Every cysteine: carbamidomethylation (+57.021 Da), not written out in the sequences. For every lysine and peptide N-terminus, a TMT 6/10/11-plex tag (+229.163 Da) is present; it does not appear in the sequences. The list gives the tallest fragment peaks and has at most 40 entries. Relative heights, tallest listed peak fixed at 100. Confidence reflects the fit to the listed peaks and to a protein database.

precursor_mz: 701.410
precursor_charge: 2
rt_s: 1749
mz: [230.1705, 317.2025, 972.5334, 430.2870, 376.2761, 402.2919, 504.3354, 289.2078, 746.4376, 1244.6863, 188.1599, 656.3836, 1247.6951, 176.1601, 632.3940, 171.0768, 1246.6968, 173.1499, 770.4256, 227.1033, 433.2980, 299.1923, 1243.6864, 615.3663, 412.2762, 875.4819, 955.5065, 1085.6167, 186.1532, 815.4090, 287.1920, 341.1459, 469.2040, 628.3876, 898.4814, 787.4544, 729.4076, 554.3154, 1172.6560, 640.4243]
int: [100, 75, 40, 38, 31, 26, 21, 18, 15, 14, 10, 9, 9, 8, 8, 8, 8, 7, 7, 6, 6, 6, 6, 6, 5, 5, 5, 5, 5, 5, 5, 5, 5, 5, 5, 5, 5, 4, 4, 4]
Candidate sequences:
  SLPENQQK (99%)
Chemical formula: C55[13C]8H106N14[15N]2O19 | Calculated mass: 1400.8029 Da | Matched intensity: 80% | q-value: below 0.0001 | Organism: Mus musculus | Observed mass: 1400.805 Da | Order taken from the database: none
Marked peaks: 376.2761 -> y1, 504.3354 -> y2, 632.3940 -> y3, 746.4376 -> y4, 875.4819 -> y5, 972.5334 -> y6, 1085.6167 -> y7, 317.2025 -> b1, 430.2870 -> b2, 656.3836 -> b4, 770.4256 -> b5, 898.4814 -> b6, 615.3663 -> y3-NH3, 729.4076 -> y4-NH3, 955.5065 -> y6-NH3, 412.2762 -> b2-H2O, 289.2078 -> a1, 402.2919 -> a2, 628.3876 -> a4, 227.1033 -> internal-PE, 341.1459 -> internal-PEN, 469.2040 -> internal-PENQ, 230.1705 -> tag ion

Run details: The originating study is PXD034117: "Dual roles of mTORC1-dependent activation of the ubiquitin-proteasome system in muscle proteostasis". This sample is of Mus musculus origin. The sample: material: skeletal muscle. Peptides were produced with trypsin as the protease. For these measurements the instrument was Q Exactive HF.